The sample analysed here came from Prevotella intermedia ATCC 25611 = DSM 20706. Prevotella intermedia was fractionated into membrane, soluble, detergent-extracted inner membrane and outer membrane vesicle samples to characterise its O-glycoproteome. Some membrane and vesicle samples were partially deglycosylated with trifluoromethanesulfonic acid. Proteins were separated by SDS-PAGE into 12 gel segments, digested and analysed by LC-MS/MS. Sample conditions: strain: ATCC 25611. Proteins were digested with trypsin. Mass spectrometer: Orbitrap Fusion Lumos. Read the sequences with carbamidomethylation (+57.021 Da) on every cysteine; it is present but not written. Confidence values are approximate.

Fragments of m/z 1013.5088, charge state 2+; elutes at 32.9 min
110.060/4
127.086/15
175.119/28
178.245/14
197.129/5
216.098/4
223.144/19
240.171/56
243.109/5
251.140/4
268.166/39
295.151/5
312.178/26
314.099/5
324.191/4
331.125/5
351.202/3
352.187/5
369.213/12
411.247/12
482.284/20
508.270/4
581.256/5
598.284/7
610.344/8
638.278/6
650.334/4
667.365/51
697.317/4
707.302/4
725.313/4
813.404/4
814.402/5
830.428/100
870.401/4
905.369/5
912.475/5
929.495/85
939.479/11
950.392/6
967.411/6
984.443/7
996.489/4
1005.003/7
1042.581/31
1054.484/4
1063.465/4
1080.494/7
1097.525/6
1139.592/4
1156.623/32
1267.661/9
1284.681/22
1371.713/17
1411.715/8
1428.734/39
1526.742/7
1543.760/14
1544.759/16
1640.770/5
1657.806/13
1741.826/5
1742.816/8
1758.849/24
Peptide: (+26)-QLTNDGSQNIVYGQAVHR, probability 60%; else none of these, probability 40%
Fragment annotation:
127.086 → a1
175.119 → y1
216.098 → int. TN
240.171 → a2
243.109 → int. QN
251.140 → b2-NH3
268.166 → b2
295.151 → y2-NH3
312.178 → y2
331.125 → int. TND
351.202 → b3-H2O
352.187 → b3-NH3
369.213 → b3
411.247 → y3
482.284 → y4
581.256 → b5-NH3
598.284 → b5
610.344 → y5
638.278 → b6-NH3
650.334 → y6-NH3
667.365 → y6
725.313 → b7-NH3
813.404 → y7-NH3
830.428 → y7
870.401 → b8
912.475 → y8-NH3
929.495 → y8
967.411 → b9-NH3
984.443 → b9
1005.003 → p-NH3 2+
1042.581 → y9
1080.494 → b10-NH3
1097.525 → b10
1139.592 → y10-NH3
1156.623 → y10
1267.661 → y11-NH3
1284.681 → y11
1371.713 → y12
1411.715 → y13-NH3
1428.734 → y13
1543.760 → y14
1544.759 → y14 M+1
1640.770 → y15-NH3
1657.806 → y15
1741.826 → y16-NH3
1742.816 → y16-NH3 M+1
1758.849 → y16